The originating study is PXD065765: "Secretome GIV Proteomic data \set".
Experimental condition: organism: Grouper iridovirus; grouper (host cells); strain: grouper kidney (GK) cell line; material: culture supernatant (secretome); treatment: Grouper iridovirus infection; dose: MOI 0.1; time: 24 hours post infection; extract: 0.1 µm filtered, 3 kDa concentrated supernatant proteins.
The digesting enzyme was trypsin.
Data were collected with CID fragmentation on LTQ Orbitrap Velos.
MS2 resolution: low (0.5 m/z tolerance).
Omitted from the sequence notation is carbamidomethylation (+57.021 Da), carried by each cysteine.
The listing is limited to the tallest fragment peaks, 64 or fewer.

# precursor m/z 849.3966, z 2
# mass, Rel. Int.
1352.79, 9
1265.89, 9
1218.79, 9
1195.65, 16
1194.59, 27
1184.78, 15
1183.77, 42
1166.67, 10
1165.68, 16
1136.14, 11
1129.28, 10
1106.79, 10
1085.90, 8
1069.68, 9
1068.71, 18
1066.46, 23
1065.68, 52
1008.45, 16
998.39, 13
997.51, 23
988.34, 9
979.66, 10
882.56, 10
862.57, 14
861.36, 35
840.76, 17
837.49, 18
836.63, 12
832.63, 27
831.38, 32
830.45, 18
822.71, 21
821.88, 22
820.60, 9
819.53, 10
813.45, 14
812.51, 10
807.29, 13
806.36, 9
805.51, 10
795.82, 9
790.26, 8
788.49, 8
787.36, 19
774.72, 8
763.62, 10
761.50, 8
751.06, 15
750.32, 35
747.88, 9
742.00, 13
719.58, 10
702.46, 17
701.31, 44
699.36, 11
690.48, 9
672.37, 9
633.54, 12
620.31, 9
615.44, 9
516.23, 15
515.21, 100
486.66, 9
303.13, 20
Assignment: VVFSAEGFCWPDQR (very strong)
Modified residues: only the fixed ones; Molecular formula: C77H108N20O22S; Order not shown by the fragments: S4-A5, P11-D12, Q13-R14
Fragment ions: 303.13 = y_2 | 515.21 = y_4 | 516.23 = y_4 13C | 615.44 = b_6-H2O | 633.54 = b_6 or y_10 2+ | 672.37 = b_7-H2O | 690.48 = b_7 | 701.31 = y_5 | 702.46 = y_5 13C | 750.32 = y_12 2+ | 819.53 = b_8-H2O | 837.49 = b_8 | 840.76 = p-H2O 2+ | 861.36 = y_6 | 997.51 = b_9 | 998.39 = b_9 13C | 1008.45 = y_7 | 1065.68 = y_8 | 1165.68 = b_10-H2O | 1166.67 = b_10-H2O 13C | 1183.77 = b_10 | 1184.78 = b_10 13C | 1194.59 = y_9 | 1195.65 = y_9 13C | 1352.79 = y_11